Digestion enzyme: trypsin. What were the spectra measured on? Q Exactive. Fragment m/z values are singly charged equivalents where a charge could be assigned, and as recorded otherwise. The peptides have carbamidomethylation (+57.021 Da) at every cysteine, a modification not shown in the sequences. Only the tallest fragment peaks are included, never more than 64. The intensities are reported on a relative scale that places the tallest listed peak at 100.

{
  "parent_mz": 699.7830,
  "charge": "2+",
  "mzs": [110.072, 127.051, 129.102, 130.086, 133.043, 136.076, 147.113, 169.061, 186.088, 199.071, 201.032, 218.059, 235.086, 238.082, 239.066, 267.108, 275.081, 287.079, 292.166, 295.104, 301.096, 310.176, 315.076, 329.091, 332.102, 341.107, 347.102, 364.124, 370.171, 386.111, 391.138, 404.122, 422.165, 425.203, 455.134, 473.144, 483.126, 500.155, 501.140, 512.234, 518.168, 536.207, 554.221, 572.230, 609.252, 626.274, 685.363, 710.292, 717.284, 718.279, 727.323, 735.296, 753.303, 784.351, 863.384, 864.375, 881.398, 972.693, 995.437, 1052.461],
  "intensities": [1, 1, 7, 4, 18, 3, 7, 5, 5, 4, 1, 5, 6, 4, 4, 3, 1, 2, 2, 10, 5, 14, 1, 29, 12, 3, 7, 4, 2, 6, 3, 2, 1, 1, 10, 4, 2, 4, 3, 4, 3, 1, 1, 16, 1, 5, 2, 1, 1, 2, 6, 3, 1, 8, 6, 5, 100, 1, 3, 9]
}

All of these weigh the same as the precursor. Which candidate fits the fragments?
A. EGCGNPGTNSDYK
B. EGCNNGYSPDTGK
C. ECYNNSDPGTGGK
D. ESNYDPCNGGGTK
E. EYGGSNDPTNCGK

Select A (EGCGNPGTNSDYK). Matched b and y ion counts: 13 for A, 3 for B, 1 for C, 1 for D and 1 for E.

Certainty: 99%
Peaks accounted for:
y1-H2O: 129.102
y1-NH3: 130.086
imm. C(cam): 133.043
imm. Y: 136.076
y1: 147.113
b2-H2O: 169.061
int. GC: 218.059
int. GCG: 275.081
y2-H2O: 292.166
y2: 310.176
b3-H2O: 329.091
int. CGN: 332.102
b3: 347.102
int. NPGT: 370.171
b4-H2O: 386.111
b4: 404.122
y3: 425.203
b5-H2O: 500.155
b5-NH3: 501.140
y4: 512.234
b5: 518.168
int. PGTNSD: 572.230
y5-NH3: 609.252
y5: 626.274
y6-NH3: 710.292
y6: 727.323
y7: 784.351
y8-H2O: 863.384
y8-NH3: 864.375
y8: 881.398
y9: 995.437
y10: 1052.461